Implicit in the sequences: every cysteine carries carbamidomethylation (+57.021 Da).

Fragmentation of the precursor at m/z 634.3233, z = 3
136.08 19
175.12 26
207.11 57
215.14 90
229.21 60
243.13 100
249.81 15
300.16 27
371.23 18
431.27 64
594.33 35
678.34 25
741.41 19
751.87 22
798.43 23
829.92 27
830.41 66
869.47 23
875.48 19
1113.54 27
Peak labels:
ion	m/z
y1 +R	175.12
y4 +AGK	431.27
y5 +Y	594.33
y6 +F	741.41
y7 +G	798.43
y8 +A	869.47
y10 +ED	1113.54
y12²⁺ +NK	678.34
y13²⁺ +F	751.87
y15²⁺ +GV	829.92
b2 +LE	243.13
b3 +G	300.16
a2	215.14
immonium Y	136.08
Assignment: LEGVFNKEDAGFYAGKR
Match confidence: 0.99
Competing matches: none
PTMs: none | Formula: C86H129N23O26 | Monoisotopic mass: 1899.9479 Da | Bonds covered: 11 of 16 | Protein match: Large ribosomal subunit protein eL33 (rpl-35A, P49180) | Taxon: Caenorhabditis elegans | Observed mass: 1899.948 Da

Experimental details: The material is from Caenorhabditis elegans. Experimental condition: material: whole animals, neuronal proteins labelled by TurboID; genotype: pkc-1(nj3) loss of function; pan-neuronal TurboID; time: young adult; extract: streptavidin-enriched proteins, total peptides. The peptides result from digestion with trypsin. How were the spectra acquired? On Q Exactive HF, using HCD.